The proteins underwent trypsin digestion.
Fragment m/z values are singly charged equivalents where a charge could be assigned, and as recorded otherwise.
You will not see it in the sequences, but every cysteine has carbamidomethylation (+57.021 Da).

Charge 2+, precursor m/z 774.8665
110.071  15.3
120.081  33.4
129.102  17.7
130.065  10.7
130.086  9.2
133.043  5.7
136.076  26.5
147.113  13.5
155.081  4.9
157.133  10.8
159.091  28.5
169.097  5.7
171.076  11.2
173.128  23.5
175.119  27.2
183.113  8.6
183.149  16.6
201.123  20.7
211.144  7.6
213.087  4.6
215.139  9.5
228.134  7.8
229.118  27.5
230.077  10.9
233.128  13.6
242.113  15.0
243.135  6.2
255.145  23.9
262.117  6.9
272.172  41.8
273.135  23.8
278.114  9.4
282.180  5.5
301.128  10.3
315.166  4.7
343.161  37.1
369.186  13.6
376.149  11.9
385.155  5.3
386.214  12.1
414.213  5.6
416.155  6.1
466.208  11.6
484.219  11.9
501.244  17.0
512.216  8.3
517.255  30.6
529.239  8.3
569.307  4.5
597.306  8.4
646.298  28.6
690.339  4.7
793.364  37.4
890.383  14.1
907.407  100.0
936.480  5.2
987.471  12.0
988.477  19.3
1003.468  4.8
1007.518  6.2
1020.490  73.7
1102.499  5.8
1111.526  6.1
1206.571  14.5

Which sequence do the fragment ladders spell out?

The precursor at m/z 774.8665 with charge 2+ has a neutral mass of 1547.718 Da.

With water plus a proton (19.018) as the starting point, the y ladder from the C-terminus reads:
y1 175.119: +156.101 = R
y2 272.172: +97.053 = P
y3 386.214: +114.042 = N
y4 517.255: +131.041 = M
y5 646.298: +129.043 = E
y6 793.364: +147.066 = F
y7 907.407: +114.043 = N
y8 1020.490: +113.083 = L/I
y9 1206.571: +186.081 = W
Intact peptide (MH+) less the final y ion: 342.15 = unidentified residues

From the N-terminus, the b series, with one proton (1.007) as its origin:
b2 229.118: +228.111 = possibly D + L/I, or E + V, or M + P
b3 343.161: +114.043 = N
b4 529.239: +186.078 = W

Sequence with mass gaps: {228.111}NWLNFEMNPR. L stands for leucine or isoleucine, which have the same mass.

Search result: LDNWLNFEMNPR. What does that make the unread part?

LD accounts for the 228.111 gap (calc. 228.111).
Whole peptide: calculated 1547.719 Da, measured 1547.718.

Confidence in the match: 0.99
Identified fragments: 907.407 = y7; 1020.490 = y8; 272.172 = y2; 793.364 = y6; 343.161 = b3; 120.081 = Imm-F; 517.255 = y4; 646.298 = y5; 159.091 = Imm-W; 229.118 = b2; 175.119 = y1; 255.145 = y2-NH3; 273.135 = int NW-CO; 201.123 = a2; 501.244 = a4; 1206.571 = y9; 890.383 = y7-NH3; 369.186 = y3-NH3; 386.214 = y3; 230.077 = int DN; 301.128 = int NW; 512.216 = b4-NH3; 529.239 = b4; 228.134 = int LN; 262.117 = int NF; 416.155 = int DNW; 414.213 = int NWL; 1003.468 = y8-NH3; 315.166 = a3